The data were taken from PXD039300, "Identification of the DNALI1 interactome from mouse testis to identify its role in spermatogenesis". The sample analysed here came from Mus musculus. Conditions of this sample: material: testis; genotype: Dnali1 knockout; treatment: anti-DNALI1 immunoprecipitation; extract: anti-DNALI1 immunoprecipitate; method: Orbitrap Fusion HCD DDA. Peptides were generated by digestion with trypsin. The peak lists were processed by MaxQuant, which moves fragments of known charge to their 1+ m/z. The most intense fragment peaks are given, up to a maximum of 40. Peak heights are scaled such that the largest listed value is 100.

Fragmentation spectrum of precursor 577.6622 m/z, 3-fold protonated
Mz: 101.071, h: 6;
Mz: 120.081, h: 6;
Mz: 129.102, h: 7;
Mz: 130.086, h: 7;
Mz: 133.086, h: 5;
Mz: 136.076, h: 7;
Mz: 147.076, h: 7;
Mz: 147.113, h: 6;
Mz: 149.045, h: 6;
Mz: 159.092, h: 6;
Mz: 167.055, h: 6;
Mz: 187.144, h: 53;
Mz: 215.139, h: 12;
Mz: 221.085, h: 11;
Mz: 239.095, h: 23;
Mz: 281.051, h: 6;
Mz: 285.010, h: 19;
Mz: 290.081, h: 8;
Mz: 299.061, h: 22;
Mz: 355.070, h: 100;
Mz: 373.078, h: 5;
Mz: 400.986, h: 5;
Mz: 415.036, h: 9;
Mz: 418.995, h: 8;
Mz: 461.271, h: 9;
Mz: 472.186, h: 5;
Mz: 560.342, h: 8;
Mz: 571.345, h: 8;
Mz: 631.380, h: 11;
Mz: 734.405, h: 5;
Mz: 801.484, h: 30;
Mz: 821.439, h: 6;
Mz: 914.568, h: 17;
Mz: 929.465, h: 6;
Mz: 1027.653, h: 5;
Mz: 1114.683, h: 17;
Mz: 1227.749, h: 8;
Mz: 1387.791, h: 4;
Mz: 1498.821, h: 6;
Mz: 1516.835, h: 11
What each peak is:
y1 +K: 147.11
y4 +GKE: 461.27
y5 +V: 560.34
y6 +A: 631.38
y8 +GL: 801.48
y9 +I: 914.57
y10 +L: 1027.65
y11 +S: 1114.68
y13 +C[Carbamidomethyl]I: 1387.79
y14 +E: 1516.84
b2 +TI: 215.14
y1-H2O: 129.10
y1-NH3: 130.09
y14-H2O: 1498.82
a2: 187.14
int EC[Carbamidomethyl]: 290.08
Possible identities:
- TIEC[Carbamidomethyl]ISLIGLAVGKEK, 99%
Elemental formula: C76H135N19O24S
Calculated monoisotopic mass: 1729.9648 Da
Mass error: -0.0 ppm
Matched intensity: 42%
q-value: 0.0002
Protein: Importin-5 (Ipo5, Q8BKC5)
Residues: 557-572
Protein's organism: Mus musculus
Precursor neutral mass: 1729.965 Da
Stretches of unproven order: T1-I2, C4-I5, G9-L10, G13-E15